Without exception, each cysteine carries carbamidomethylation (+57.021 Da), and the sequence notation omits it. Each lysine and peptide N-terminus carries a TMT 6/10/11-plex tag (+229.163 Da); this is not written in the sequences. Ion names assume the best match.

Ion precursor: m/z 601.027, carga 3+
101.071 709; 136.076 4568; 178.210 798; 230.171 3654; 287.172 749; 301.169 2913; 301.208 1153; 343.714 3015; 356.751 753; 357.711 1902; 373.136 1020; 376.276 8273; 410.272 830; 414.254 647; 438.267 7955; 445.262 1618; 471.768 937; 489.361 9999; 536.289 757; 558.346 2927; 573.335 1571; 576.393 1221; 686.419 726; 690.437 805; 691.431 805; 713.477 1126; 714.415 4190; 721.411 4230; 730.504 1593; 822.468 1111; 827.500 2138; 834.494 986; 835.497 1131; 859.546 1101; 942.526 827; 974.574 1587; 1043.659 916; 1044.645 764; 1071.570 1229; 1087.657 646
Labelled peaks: imm. Q = 101.071; imm. Y = 136.076; whole tag = 230.171; b3^2 = 301.169; b1 = 301.208; b4^2 = 357.711; int(N(+0.98)EQ) = 373.136; y1 = 376.276; a2 = 410.272; b5^2 = 414.254; b2 = 438.267; b6^2 = 471.768; y2 = 489.361; b7^2 = 536.289; a3 = 573.335; a4 = 686.419; y4-NH3 = 713.477; b4 = 714.415; y4 = 730.504; b5 = 827.500; y5 = 859.546; b6 = 942.526; y6 = 974.574; b7 = 1071.570; y7 = 1087.657
Best hit: AHYILN(+0.98)EQILK - high, 99%
PTMs: deamidation on N6; Share of listed intensity explained: 74%; Backbone bonds with an ion: 9 of 10; Protein match: Pregnancy zone protein-like (PZP, A0ABI7YCX2); Organism: Felis catus; Residues the ladder does not order: Q8-I9

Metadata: Source organism: Felis catus. For digestion, trypsin was used. Which instrument? Orbitrap Fusion Lumos.